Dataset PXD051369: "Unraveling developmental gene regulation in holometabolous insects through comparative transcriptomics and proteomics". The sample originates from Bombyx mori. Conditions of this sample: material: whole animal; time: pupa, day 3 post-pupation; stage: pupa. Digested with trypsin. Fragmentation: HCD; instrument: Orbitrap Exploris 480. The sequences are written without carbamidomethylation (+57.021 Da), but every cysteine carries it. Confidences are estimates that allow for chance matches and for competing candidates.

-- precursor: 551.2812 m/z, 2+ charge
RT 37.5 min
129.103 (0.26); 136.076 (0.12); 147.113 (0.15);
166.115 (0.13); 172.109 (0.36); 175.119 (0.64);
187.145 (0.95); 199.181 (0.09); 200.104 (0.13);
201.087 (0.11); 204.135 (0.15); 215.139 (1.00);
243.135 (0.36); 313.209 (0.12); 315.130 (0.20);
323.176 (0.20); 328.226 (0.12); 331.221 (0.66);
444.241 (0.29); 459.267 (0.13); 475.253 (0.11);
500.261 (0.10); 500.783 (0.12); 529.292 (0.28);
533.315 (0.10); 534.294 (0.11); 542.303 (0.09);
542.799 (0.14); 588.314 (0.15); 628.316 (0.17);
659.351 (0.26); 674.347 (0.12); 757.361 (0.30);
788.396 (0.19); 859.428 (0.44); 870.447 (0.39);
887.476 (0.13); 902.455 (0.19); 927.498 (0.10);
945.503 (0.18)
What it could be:
  LEAEAEAAAAR | 99%
Chemical formula: C45H76N14O18
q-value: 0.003
Neutral mass: 1100.548 Da
Order not shown by the fragments: L1-E2
Fragment ions: 175.12 is y1; 215.14 is a2; 243.14 is b2; 459.27 is y5; 588.31 is y6; 659.35 is y7; 788.40 is y8; 859.43 is y9